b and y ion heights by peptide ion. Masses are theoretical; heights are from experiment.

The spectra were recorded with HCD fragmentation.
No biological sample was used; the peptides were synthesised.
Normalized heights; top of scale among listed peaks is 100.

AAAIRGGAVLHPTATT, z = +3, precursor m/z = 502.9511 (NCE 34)
120.066 100 = y(1)
143.081 29 = b(2)
214.119 6 = b(3)
221.113 15 = y(2)
327.203 2 = b(4)
334.696 1 = b(8) 2+
384.230 3 = b(9) 2+
440.772 1 = b(10) 2+
483.304 3 = b(5)
490.251 19 = y(5)
509.301 64 = b(11) 2+
557.828 7 = b(12) 2+
597.347 5 = b(7)
608.352 37 = b(13) 2+
627.310 1 = y(6)
643.870 22 = b(14) 2+
647.367 3 = y(13) 2+
668.384 16 = b(8)
682.886 15 = y(14) 2+
694.394 4 = b(15) 2+
718.404 6 = y(15) 2+
767.452 31 = b(9)
880.536 92 = b(10)
1017.595 70 = b(11)

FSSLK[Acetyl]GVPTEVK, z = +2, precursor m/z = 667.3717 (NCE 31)
147.113 8 = y(1)
235.108 9 = b(2)
246.181 13 = y(2)
322.140 8 = b(3)
375.224 3 = y(3)
435.224 2 = b(4)
450.263 17 = y(8) 2+
476.271 3 = y(4)
506.806 8 = y(9) 2+
550.322 3 = y(10) 2+
573.324 100 = y(5)
605.329 3 = b(5)
662.351 2 = b(6)
672.393 10 = y(6)
729.414 89 = y(7)
761.419 3 = b(7)
899.520 47 = y(8)
1012.604 10 = y(9)
1099.636 12 = y(10)
1186.668 5 = y(11)
1187.631 1 = b(11)

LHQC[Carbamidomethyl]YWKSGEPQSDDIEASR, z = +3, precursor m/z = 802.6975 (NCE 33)
175.119 9 = y(1)
251.150 100 = b(2)
262.151 3 = y(2)
333.188 11 = y(3)
379.209 23 = b(3)
462.231 11 = y(4)
539.240 8 = b(4)
559.260 56 = y(10) 2+
575.315 25 = y(5)
645.290 5 = b(10) 2+
690.342 25 = y(6)
702.303 14 = b(5)
759.855 9 = y(14) 2+
805.369 15 = y(7)
852.895 5 = y(15) 2+
888.382 19 = b(6)
892.401 50 = y(8)
934.427 8 = y(16) 2+
1014.442 16 = y(17) 2+
1016.477 3 = b(7)
1020.459 15 = y(9)
1078.471 22 = y(18) 2+
1117.512 88 = y(10)
1160.531 2 = b(9)
1246.555 5 = y(11)
1289.573 12 = b(10)
1303.576 14 = y(12)
1390.608 21 = y(13)
1518.703 3 = y(14)

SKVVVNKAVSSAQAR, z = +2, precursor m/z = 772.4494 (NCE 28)
175.119 10 = y(1)
216.134 31 = b(2)
246.156 6 = y(2)
315.203 33 = b(3)
374.215 4 = y(3)
414.271 47 = b(4)
445.252 6 = y(4)
459.262 2 = y(9) 2+
513.340 40 = b(5)
516.283 3 = y(10) 2+
532.284 12 = y(5)
565.817 7 = y(11) 2+
615.352 48 = y(12) 2+
619.316 45 = y(6)
627.382 12 = b(6)
664.886 66 = y(13) 2+
718.384 38 = y(7)
728.933 5 = y(14) 2+
755.477 31 = b(7)
789.421 100 = y(8)
826.515 17 = b(8)
917.516 40 = y(9)
925.583 19 = b(9)
1012.615 4 = b(10)
1031.559 91 = y(10)
1099.647 2 = b(11)
1130.628 67 = y(11)
1170.684 4 = b(12)
1229.696 31 = y(12)
1328.765 9 = y(13)
1369.780 3 = b(14)

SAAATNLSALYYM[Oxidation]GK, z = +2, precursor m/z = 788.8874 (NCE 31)
147.113 10 = y(1)
159.076 57 = b(2)
204.134 18 = y(2)
230.114 100 = b(3)
301.151 24 = b(4)
351.170 40 = y(3)
402.198 11 = b(5)
514.233 58 = y(4)
516.241 7 = b(6)
629.325 16 = b(7)
677.296 52 = y(5)
787.394 3 = b(9)
790.380 31 = y(6)
861.417 37 = y(7)
948.450 88 = y(8)
1061.534 28 = y(9)
1063.542 5 = b(11)
1175.577 26 = y(10)
1276.624 25 = y(11)
1347.661 8 = y(12)

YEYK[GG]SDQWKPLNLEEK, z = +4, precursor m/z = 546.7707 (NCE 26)
147.113 4 = y(1)
259.645 3 = y(4) 2+
276.155 9 = y(2)
293.113 39 = b(2)
316.666 1 = y(5) 2+
349.661 6 = b(4) 2+
393.177 2 = b(5) 2+
405.198 8 = y(3)
421.735 6 = y(7) 2+
428.903 2 = y(10) 3+
450.690 8 = b(6) 2+
456.177 4 = b(3)
467.245 1 = y(11) 3+
485.782 7 = y(8) 2+
496.256 1 = y(12) 3+
514.720 3 = b(7) 2+
518.282 18 = y(4)
556.267 2 = b(12) 3+
576.969 10 = y(13) 3+
578.822 21 = y(9) 2+
631.323 100 = y(14) 3+
632.325 16 = y(5)
642.851 15 = y(10) 2+
671.807 1 = b(9) 2+
674.337 10 = y(15) 3+
698.314 3 = b(4)
700.364 13 = y(11) 2+
720.333 2 = b(10) 2+
743.880 27 = y(12) 2+
745.409 2 = y(6)
776.875 3 = b(11) 2+
785.346 2 = b(5)
833.897 6 = b(12) 2+
842.462 31 = y(7)
864.949 4 = y(13) 2+
890.439 2 = b(13) 2+
900.373 3 = b(6)
970.557 2 = y(8)
1028.432 1 = b(7)
1214.511 1 = b(8)

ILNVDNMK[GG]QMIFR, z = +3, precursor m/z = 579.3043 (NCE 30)
175.119 32 = y(1)
227.175 67 = b(2)
322.187 78 = y(2)
341.218 25 = b(3)
435.271 43 = y(3)
566.312 55 = y(4)
648.813 34 = y(9) 2+
694.370 100 = y(5)
698.347 54 = y(10) 2+
755.369 60 = y(11) 2+
811.911 44 = y(12) 2+
936.508 43 = y(6)
1181.592 19 = y(8)

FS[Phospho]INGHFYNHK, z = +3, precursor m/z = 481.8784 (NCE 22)
147.113 33 = y(1)
315.074 28 = b(2)
368.644 32 = b(6) 2+
423.206 9 = y(6) 2+
451.717 21 = y(7) 2+
508.738 84 = y(8) 2+
561.278 25 = y(4)
565.281 90 = y(9) 2+
648.780 100 = y(10) 2+
708.346 54 = y(5)

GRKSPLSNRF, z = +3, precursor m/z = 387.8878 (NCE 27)
214.130 2 = b(2)
215.132 5 = b(4) 2+
263.658 23 = b(5) 2+
320.200 15 = b(6) 2+
322.187 1 = y(2)
342.225 10 = b(3)
363.716 1 = b(7) 2+
367.203 10 = y(6) 2+
429.257 14 = b(4)
436.230 10 = y(3)
523.262 100 = y(4)
636.346 19 = y(5)
733.399 5 = y(6)

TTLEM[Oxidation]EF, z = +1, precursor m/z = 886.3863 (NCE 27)
295.129 13 = y(2)
316.187 15 = b(3)
442.164 100 = y(3)
445.229 41 = b(4)
571.207 18 = y(4)
592.265 28 = b(5)
684.291 14 = y(5)
721.307 32 = b(6)

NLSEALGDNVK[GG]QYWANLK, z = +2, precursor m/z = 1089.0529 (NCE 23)
228.134 22 = b(2)
374.240 48 = y(3)
445.277 60 = y(4)
515.246 55 = b(5)
628.330 54 = b(6)
631.356 75 = y(5)
794.420 62 = y(6)
800.378 22 = b(8)
867.452 51 = y(14) 2+
922.478 53 = y(7)
931.973 27 = y(15) 2+
959.458 29 = b(16) 2+
1013.490 63 = b(10)
1016.000 65 = b(17) 2+
1032.031 89 = y(17) 2+
1164.616 94 = y(8)
1255.628 48 = b(11)
1377.727 37 = y(10)
1383.686 31 = b(12)
1546.750 41 = b(13)
1549.776 100 = y(12)
1662.860 31 = y(13)